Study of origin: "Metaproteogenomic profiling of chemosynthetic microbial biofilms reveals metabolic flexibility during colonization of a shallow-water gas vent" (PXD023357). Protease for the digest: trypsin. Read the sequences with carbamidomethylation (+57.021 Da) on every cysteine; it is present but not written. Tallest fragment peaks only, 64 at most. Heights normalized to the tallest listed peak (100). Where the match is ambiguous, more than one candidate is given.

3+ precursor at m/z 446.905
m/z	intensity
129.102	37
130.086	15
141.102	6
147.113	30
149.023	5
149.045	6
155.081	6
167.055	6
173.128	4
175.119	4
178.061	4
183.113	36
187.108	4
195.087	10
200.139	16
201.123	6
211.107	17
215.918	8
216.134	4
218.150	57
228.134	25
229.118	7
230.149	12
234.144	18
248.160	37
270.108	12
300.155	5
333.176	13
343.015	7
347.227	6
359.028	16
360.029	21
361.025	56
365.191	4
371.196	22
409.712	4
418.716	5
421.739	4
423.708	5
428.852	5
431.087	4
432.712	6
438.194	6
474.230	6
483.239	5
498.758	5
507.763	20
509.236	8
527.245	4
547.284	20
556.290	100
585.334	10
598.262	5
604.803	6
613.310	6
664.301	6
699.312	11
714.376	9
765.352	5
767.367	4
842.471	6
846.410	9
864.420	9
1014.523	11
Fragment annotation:
m/z 147.11: y1
m/z 248.16: y2
m/z 347.23: y3
m/z 585.33: y5
m/z 714.38: y6
m/z 842.47: y7
m/z 421.74: y7²⁺
m/z 1014.52: y9
m/z 507.76: y9²⁺
m/z 556.29: y10²⁺
m/z 371.20: y10³⁺
m/z 613.31: y11²⁺
m/z 228.13: b2
m/z 129.10: y1-H2O
m/z 130.09: y1-NH3
m/z 230.15: y2-H2O
m/z 498.76: y9-H2O²⁺
m/z 547.28: y10-H2O²⁺
m/z 604.80: y11-NH3²⁺
m/z 211.11: b2-NH3
m/z 200.14: a2
m/z 155.08: int(PG)
m/z 173.13: int(TV-CO)
m/z 183.11: int(TV-H2O)
m/z 201.12: int(TV)
m/z 270.11: int(PGD)
m/z 527.25: int(PGDKE)
m/z 664.30: int(PGDKEH)
Best candidate: INPGDKEHTVTK
Reliability: high, 99%
Chemical formula: C57H95N17O20
Calculated mass: 1337.6939 Da
Explained intensity: 58%
Backbone bonds with an ion: 9 of 11
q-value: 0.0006
Measured neutral mass: 1337.693 Da
Residues whose order the peaks leave open: G4-D5, H8-T9